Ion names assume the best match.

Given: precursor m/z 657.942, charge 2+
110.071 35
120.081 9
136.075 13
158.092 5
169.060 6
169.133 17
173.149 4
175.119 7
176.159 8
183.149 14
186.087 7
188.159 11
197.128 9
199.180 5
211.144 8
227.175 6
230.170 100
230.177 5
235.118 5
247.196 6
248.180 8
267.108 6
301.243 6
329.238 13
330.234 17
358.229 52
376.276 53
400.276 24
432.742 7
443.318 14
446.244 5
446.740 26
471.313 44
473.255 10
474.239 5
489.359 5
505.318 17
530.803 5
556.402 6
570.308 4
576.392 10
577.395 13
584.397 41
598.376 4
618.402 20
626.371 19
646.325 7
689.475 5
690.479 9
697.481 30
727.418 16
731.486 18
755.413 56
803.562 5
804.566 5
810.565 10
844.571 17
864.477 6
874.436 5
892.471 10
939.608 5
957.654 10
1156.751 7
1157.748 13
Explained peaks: 376.28: y(1), 505.32: y(2), 618.40: y(3), 731.49: y(4), 844.57: y(5), 957.65: y(6), 358.23: b(1), 471.31: b(2), 584.40: b(3), 697.48: b(4), 810.57: b(5), 939.61: b(6), 330.23: a(1), 443.32: a(2), 556.40: a(3), 230.17: tag ion
Putative IDs:
- [+229.1629]-QIILLEK[+229.1629] | almost certain, 98%
Modifications: a TMT 6/10/11-plex tag on the N-terminus and a TMT 6/10/11-plex tag on K7
Chemical formula: C56[13C]8H113N11[15N]2O15
Share of listed intensity explained: 48%
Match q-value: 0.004

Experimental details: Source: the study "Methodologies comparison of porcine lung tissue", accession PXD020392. This one is from Sus scrofa domesticus. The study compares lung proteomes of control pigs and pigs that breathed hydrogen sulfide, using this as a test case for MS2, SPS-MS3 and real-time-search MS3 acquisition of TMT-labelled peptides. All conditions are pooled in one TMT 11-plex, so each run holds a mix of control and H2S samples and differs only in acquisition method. Digestion enzyme: trypsin. Measured on Orbitrap Fusion Lumos (HCD).